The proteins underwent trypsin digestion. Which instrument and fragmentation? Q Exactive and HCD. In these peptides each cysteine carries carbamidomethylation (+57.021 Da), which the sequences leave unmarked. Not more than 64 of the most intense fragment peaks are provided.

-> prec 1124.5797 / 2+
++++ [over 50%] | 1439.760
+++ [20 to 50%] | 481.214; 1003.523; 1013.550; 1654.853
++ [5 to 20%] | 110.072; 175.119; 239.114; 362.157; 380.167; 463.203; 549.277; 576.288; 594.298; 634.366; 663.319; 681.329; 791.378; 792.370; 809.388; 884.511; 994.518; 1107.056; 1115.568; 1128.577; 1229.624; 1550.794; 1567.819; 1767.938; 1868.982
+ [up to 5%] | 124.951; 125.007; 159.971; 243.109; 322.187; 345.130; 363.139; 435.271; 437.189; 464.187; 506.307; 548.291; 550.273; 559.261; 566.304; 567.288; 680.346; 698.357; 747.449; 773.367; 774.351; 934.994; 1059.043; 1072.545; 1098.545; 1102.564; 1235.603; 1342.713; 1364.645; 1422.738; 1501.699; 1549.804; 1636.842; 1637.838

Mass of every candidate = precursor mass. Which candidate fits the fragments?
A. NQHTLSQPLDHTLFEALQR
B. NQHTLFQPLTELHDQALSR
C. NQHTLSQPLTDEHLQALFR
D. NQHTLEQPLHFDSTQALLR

Answer: C (NQHTLSQPLTDEHLQALFR). Matched b and y ions per candidate: 16 for A, 11 for B, 27 for C and 11 for D.

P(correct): 99%
What each peak is:
1439.760  y12
1654.853  y14
1003.523  y17(2+)
481.214  b4
1013.550  y8
1115.568  prec-18(2+)
1767.938  y15
380.167  b3
791.378  b7-18
809.388  b7
576.288  b5-18
1868.982  y16
1567.819  y13
594.298  b5
1229.624  y10
110.072  immonium H
884.511  y7
994.518  y17-18(2+)
362.157  b3-18
681.329  b6
463.203  b4-18
663.319  b6-18
1550.794  y13-17
634.366  y5
1128.577  y9
175.119  y1
239.114  internal-HT
747.449  y6
506.307  y4
1342.713  y11
464.187  b4-17
322.187  y2
1235.603  b11
566.304  a5
435.271  y3
1422.738  y12-17
1637.838  y14-17
1059.043  y18-17(2+)
243.109  b2
1549.804  y13-18
934.994  y16(2+)
363.139  b3-17
1102.564  b10-18
1364.645  b12
1501.699  b13
1636.842  y14-18